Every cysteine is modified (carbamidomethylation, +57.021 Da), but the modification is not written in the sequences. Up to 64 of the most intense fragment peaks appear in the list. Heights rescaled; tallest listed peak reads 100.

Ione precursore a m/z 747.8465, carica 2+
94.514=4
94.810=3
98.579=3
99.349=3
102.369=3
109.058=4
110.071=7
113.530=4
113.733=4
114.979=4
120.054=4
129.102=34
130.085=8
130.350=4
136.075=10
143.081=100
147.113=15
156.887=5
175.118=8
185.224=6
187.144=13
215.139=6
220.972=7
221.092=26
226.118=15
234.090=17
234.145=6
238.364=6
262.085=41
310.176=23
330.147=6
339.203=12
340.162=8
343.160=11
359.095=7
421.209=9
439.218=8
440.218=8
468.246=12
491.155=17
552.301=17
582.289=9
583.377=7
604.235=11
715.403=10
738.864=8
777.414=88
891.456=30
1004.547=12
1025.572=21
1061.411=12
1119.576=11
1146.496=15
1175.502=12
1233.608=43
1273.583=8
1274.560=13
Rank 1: [+43.0058]-SMNDLNPQLEYK [50%]
Peak annotations:
129.102 y1-H2O
130.085 y1-NH3
136.075 imm Y
147.113 y1
226.118 PQ internal
234.090 a2
262.085 b2
310.176 y2
339.203 PQL internal
340.162 NPQ internal
343.160 NDL internal
421.209 y3-H2O
439.218 y3
468.246 PQLE internal
491.155 b4
552.301 y4
604.235 b5
777.414 y6
891.456 y7
1004.547 y8
1119.576 y9
1233.608 y10

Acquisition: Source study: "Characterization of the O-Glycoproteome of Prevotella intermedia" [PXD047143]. Sampled organism(s): Prevotella intermedia ATCC 25611 = DSM 20706. Digestion enzyme: trypsin. Tandem mass spectra were obtained on Orbitrap Fusion Lumos.